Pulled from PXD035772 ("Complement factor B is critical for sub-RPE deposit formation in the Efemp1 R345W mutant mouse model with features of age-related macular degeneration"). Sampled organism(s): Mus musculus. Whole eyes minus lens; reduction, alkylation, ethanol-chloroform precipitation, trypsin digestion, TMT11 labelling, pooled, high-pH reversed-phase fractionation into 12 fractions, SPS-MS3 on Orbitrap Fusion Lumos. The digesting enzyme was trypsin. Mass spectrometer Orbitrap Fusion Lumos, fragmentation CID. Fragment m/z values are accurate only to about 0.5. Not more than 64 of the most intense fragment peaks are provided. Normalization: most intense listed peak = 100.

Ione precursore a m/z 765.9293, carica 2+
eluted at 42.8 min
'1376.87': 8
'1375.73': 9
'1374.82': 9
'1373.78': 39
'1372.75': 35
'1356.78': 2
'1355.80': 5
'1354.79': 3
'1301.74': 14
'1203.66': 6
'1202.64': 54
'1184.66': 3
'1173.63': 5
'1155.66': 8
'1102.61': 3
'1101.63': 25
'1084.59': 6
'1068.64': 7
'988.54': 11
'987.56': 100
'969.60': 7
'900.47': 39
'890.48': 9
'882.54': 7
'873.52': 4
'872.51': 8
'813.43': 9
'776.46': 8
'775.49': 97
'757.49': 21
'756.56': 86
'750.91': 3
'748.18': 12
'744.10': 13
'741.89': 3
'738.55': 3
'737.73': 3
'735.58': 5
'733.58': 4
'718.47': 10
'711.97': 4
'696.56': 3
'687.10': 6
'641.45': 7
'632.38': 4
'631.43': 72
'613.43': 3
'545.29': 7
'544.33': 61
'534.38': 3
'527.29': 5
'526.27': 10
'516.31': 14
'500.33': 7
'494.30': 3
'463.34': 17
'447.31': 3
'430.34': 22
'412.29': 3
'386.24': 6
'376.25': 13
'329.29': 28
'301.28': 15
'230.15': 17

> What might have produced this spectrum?
[TMT6plex]-VTNPDGSPASK[TMT6plex], secure

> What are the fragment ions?
mz,ion
301.28,a1
329.29,b1
376.25,y1
412.29,b2-H2O
430.34,b2
463.34,y2
494.30,y8++
516.31,a3 or y3-H2O
526.27,b3-H2O
534.38,y3
544.33,b3
545.29,b3 isotope
631.43,y4
632.38,y4 isotope
641.45,b4
718.47,y5
775.49,y6
776.46,y6 isotope
813.43,b6
872.51,y7-H2O or a7
882.54,b7-H2O
890.48,y7
900.47,b7
987.56,y8
988.54,y8 isotope
1068.64,b9
1084.59,y9-NH3
1101.63,y9
1102.61,y9 isotope
1155.66,b10
1184.66,y10-H2O
1202.64,y10
1203.66,y10 isotope

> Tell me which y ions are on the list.
y1, y2, y3, y4, y5, y6, y7, y8, y9 and y10.

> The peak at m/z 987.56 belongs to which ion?
Ion: y8. m/z: 987.56. Corresponds to the last 8 residues (PDGSPASK), charge 1+.